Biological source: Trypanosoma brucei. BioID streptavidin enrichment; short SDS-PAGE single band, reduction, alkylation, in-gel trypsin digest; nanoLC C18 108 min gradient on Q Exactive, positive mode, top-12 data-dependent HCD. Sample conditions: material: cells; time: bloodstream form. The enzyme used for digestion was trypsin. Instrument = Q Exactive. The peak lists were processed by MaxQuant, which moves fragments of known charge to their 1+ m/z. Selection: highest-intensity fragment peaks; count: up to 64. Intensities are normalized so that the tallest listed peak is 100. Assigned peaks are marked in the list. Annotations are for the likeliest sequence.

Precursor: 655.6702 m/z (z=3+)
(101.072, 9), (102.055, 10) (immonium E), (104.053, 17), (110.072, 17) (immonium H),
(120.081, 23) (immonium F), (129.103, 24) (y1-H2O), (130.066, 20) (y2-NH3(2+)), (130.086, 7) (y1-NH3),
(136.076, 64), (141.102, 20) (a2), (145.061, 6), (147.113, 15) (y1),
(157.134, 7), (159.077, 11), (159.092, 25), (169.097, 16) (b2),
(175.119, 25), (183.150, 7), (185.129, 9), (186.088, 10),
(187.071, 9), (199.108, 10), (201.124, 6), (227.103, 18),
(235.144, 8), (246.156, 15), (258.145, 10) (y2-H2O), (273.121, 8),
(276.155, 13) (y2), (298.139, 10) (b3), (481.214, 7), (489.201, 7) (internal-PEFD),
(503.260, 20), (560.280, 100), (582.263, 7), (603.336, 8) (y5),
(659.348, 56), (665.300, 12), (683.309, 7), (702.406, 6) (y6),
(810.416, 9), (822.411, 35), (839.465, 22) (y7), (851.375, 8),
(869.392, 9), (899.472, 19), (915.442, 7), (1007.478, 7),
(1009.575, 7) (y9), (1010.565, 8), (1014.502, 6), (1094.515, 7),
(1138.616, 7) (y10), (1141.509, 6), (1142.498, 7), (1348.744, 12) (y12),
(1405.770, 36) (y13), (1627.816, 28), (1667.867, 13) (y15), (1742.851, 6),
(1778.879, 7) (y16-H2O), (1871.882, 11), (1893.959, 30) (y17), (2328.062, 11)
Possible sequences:
#1 APEFDGPIEGIHVVVEEK (99%)
PTMs: none
Calculated monoisotopic mass: 1963.9891 Da
Precursor error: -0.2 ppm
Share of listed intensity explained: 34%
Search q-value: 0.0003
Source protein: Coatomer subunit delta (Tb08.5H5.420, Q57UJ7)
Organism: Trypanosoma brucei
Precursor neutral mass: 1963.989 Da